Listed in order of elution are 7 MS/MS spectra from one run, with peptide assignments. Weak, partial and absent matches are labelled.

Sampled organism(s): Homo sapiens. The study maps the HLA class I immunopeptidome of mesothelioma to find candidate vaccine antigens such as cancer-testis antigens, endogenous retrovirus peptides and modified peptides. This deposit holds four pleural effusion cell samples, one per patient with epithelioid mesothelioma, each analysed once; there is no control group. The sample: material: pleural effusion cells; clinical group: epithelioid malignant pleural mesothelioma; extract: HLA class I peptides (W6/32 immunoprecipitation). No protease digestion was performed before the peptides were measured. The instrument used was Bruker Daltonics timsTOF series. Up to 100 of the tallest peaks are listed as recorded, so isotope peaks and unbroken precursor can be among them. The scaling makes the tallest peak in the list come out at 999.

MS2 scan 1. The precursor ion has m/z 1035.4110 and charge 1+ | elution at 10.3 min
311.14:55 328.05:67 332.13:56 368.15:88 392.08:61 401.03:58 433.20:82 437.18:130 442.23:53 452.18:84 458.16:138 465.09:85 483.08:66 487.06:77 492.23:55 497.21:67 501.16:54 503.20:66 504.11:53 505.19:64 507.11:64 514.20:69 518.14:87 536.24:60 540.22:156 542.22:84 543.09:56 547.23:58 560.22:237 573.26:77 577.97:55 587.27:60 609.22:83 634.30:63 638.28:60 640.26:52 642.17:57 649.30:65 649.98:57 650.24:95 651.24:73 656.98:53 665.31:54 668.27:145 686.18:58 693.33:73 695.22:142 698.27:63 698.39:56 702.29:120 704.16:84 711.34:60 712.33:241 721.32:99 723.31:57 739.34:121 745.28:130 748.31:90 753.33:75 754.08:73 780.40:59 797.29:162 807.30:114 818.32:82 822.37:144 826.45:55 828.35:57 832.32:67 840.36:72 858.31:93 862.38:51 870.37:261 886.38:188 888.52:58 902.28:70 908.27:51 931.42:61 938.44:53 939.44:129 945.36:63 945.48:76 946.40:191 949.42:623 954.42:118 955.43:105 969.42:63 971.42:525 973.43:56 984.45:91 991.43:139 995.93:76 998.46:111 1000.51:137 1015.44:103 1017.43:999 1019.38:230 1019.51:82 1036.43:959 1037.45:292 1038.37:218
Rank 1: THEQGSVMM[+15.9949], uncertain or THEQGSVM[+15.9949]M, outside chance
The site of the modification is ambiguous.
From protein: Deoxynucleoside triphosphate triphosphohydrolase SAMHD1 (SAMHD1, Q9Y3Z3)
Measured neutral mass: 1034.404 Da
Annotated peaks for the leading candidate:
  540.22 y5
  668.27 y6
  797.29 y7
  368.15 b3
  640.26 b6
  739.34 b7
  870.37 b8
  650.24 y6-H2O
  721.32 b7-H2O
  711.34 a7
  971.42 p-CH4SO
  1017.43 p-H2O
  651.24 y6-H2O M+1

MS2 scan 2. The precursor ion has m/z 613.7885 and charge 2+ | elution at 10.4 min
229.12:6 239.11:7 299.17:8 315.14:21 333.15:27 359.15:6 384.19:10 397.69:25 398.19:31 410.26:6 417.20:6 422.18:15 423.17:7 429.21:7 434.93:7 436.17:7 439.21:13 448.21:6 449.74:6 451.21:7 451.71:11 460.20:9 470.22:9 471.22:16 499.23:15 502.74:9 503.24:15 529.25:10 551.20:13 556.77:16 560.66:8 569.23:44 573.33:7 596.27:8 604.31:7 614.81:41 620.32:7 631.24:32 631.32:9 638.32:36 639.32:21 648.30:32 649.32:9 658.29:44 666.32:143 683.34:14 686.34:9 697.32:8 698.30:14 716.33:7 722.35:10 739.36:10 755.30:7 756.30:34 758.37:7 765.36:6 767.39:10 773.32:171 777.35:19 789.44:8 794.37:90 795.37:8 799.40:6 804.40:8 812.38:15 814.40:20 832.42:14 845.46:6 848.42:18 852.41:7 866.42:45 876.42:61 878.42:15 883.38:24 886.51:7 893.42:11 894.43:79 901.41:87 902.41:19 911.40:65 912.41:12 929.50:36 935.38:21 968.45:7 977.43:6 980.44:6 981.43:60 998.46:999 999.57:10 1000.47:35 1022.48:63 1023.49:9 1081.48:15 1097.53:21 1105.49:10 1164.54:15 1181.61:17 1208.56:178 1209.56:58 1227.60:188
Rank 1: EVPKDSTHQW, secure
Chemical formula: C54H79N15O18
Backbone bonds with an ion: 8 of 9
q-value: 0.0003
From protein: Cyclic AMP-responsive element-binding protein 3 (CREB3, O43889)
Measured neutral mass: 1225.562 Da
Annotated peaks:
  333.15 y2
  470.22 y3
  658.29 y5
  773.32 y6
  901.41 y7
  451.21 y7(2+)
  998.46 y8
  1097.53 y9
  229.12 b2
  894.43 b8
  1022.48 b9
  315.14 y2-H2O
  755.30 y6-H2O
  756.30 y6-NH3
  980.44 y8-H2O
  981.43 y8-NH3
  638.32 b6-H2O
  739.36 b7-H2O
  876.42 b8-H2O
  502.74 b9-H2O(2+)
  503.24 b9-NH3(2+)
  866.42 a8
  239.11 TH internal
  529.25 PKDST internal
  666.32 PKDSTH internal
  639.32 b6-H2O M+1
  902.41 y7 M+1
  1023.49 b9 M+1

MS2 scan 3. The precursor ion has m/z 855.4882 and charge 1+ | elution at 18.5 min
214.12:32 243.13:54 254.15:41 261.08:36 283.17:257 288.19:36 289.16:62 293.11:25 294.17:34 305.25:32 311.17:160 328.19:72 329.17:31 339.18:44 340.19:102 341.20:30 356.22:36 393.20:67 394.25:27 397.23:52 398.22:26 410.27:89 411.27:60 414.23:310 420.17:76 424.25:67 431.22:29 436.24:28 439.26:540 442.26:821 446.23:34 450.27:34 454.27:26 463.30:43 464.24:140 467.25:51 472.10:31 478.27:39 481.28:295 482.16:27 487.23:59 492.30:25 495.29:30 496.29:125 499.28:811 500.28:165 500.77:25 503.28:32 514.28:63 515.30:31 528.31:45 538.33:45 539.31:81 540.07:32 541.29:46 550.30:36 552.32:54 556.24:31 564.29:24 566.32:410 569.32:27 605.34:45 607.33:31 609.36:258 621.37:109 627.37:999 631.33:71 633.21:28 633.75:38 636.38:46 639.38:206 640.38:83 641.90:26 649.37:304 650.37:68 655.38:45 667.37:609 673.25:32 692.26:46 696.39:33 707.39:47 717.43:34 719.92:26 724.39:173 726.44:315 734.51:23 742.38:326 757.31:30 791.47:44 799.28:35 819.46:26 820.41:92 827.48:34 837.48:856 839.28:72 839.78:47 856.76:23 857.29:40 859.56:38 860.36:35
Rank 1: EVKGPGVGL, secure
Chemical formula: C38H66N10O12
Backbone bonds with an ion: 7 of 8
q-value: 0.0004
Measured neutral mass: 854.481 Da
Annotated peaks:
  288.19 y3
  442.26 y5
  499.28 y6
  627.37 y7
  726.44 y8
  414.23 b4
  667.37 b7
  724.39 b8
  639.38 a7
  696.39 a8
  837.48 p-H2O
  214.12 GVG internal
  254.15 PGV internal
  283.17 KGP internal
  311.17 GPGV internal
  340.19 KGPG internal
  341.20 KGPG internal M+1
  500.28 y6 M+1
  640.38 a7 M+1

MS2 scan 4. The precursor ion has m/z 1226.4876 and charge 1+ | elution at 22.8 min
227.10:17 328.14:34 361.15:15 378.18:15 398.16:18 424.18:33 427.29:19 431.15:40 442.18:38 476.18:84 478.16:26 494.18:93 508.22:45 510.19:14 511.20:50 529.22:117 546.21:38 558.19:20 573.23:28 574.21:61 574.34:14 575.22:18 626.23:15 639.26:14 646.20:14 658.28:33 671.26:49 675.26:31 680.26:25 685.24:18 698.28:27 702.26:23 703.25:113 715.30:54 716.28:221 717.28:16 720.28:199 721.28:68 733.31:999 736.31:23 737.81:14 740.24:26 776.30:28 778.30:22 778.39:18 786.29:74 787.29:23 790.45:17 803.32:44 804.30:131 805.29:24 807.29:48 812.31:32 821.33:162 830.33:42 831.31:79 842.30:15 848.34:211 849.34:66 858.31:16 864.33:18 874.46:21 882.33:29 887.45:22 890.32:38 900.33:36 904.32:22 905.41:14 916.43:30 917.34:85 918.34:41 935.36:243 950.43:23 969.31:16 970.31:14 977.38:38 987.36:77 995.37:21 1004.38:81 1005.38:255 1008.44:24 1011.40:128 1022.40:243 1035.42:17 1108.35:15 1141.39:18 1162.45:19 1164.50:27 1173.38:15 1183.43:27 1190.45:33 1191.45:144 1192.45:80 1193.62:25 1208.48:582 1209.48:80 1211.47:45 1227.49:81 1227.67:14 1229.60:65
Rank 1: QSYDPETNSW, secure
Chemical formula: C53H71N13O21
Backbone bonds with an ion: 7 of 9
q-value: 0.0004
From protein: Kelch-like protein 24 (KLHL24, Q6TFL4)
Measured neutral mass: 1225.480 Da
Annotated peaks:
  733.31 y6
  848.34 y7
  1011.40 y8
  494.18 b4
  720.28 b6
  821.33 b7
  935.36 b8
  1022.40 b9
  715.30 y6-H2O
  716.28 y6-NH3
  830.33 y7-H2O
  831.31 y7-NH3
  573.23 b5-H2O
  574.21 b5-NH3
  702.26 b6-H2O
  703.25 b6-NH3
  803.32 b7-H2O
  804.30 b7-NH3
  1004.38 b9-H2O
  1005.38 b9-NH3
  1208.48 p-H2O
  227.10 PE internal
  529.22 PETNS internal
  575.22 b5-NH3 M+1
  717.28 y6-NH3 M+1
  721.28 b6 M+1
  849.34 y7 M+1
  1209.48 p-H2O M+1

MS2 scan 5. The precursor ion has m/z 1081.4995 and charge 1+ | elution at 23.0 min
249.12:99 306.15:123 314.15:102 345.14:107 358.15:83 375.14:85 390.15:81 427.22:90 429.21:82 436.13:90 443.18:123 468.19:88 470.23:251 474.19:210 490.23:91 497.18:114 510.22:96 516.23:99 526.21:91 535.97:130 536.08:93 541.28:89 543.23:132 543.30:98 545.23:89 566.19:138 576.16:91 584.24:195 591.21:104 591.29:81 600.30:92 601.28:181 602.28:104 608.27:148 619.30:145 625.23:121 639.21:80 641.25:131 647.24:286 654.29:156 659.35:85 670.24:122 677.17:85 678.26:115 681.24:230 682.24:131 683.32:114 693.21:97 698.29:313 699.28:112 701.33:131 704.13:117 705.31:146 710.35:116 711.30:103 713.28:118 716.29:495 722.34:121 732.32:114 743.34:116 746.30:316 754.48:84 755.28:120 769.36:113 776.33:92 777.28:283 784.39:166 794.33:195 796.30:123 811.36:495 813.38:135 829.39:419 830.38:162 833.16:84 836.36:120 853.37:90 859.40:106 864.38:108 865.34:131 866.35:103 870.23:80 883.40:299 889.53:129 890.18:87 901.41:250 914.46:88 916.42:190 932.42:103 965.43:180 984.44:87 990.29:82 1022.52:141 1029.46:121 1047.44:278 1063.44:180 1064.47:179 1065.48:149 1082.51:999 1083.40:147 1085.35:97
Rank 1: DHHQEVIGF, probable
Chemical formula: C48H68N14O15
Backbone bonds with an ion: 6 of 8
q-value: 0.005
From protein: Constitutive coactivator of PPAR-gamma-like protein 1 (FAM120A, Q9NZB2)
Measured neutral mass: 1080.492 Da
Annotated peaks:
  829.39 y7
  390.15 b3
  647.24 b5
  746.30 b6
  859.40 b7
  916.42 b8
  1064.47 p-NH3
  1065.48 p-NH3 M+1

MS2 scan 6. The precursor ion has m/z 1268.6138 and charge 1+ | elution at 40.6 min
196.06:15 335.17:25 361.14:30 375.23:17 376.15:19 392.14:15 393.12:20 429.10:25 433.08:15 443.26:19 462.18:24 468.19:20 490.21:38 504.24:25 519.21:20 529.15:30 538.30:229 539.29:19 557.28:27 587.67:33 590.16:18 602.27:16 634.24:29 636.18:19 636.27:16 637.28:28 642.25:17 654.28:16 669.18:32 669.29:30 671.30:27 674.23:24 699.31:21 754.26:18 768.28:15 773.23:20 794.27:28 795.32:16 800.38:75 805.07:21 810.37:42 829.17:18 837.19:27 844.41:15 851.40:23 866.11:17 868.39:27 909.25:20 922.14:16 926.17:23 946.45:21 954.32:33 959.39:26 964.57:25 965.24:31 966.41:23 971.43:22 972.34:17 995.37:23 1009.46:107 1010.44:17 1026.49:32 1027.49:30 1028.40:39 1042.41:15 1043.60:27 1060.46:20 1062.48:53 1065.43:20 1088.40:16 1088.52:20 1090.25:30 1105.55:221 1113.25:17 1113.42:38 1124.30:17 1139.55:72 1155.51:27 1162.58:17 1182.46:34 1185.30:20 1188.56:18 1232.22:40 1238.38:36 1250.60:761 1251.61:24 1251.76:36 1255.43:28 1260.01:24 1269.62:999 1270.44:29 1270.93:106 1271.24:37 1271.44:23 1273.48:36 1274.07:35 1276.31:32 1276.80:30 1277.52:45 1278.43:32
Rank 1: EIPEFDLSRY, secure
Chemical formula: C58H85N13O19
Backbone bonds with an ion: 5 of 9
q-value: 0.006
From protein: Prostacyclin synthase (PTGIS, Q16647)
Measured neutral mass: 1267.607 Da
Annotated peaks:
  538.30 y4
  800.38 y6
  1026.49 y8
  1139.55 y9
  844.41 b7
  1009.46 y8-NH3
  1250.60 p-H2O
  392.14 EFD internal
  602.27 PEFDL internal
  539.29 y4 M+1
  1027.49 y8 M+1
  1251.61 p-H2O M+1

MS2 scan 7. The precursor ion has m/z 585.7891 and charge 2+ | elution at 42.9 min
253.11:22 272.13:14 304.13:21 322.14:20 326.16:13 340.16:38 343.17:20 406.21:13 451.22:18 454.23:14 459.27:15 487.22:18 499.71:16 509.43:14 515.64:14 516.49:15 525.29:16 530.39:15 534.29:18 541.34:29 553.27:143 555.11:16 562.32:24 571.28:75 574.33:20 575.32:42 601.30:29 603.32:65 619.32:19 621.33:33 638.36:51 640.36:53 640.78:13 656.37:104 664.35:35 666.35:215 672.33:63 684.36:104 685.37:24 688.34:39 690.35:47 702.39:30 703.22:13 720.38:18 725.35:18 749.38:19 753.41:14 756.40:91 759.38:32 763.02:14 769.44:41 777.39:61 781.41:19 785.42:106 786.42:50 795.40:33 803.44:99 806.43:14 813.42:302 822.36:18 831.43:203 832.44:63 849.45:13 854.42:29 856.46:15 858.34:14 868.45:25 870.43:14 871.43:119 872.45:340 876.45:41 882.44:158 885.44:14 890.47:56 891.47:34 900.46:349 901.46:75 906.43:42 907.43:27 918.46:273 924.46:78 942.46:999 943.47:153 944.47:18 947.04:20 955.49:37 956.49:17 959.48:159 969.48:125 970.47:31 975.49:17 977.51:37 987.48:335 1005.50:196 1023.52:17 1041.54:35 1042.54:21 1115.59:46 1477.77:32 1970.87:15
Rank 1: EVADRLFSSF, secure
Chemical formula: C53H79N13O17
Backbone bonds with an ion: 9 of 9
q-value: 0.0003
From protein: Transmembrane anterior posterior transformation protein 1 homolog (TAPT1, Q6NXT6)
Measured neutral mass: 1169.564 Da
Annotated peaks:
  253.11 y2
  487.22 y4
  756.40 y6
  871.43 y7
  942.46 y8
  1041.54 y9
  571.28 b5
  684.36 b6
  831.43 b7
  918.46 b8
  1005.50 b9
  322.14 y3-H2O
  924.46 y8-H2O
  1023.52 y9-H2O
  553.27 b5-H2O
  666.35 b6-H2O
  813.42 b7-H2O
  900.46 b8-H2O
  451.22 b8-NH3(2+)
  987.48 b9-H2O
  656.37 a6
  803.44 a7
  890.47 a8
  977.51 a9
  272.13 DR internal
  343.17 ADR internal
  685.37 b6 M+1
  832.44 b7 M+1
  891.47 a8 M+1
  901.46 b8-H2O M+1
  943.47 y8 M+1
  944.47 y8 M+2
  1042.54 y9 M+1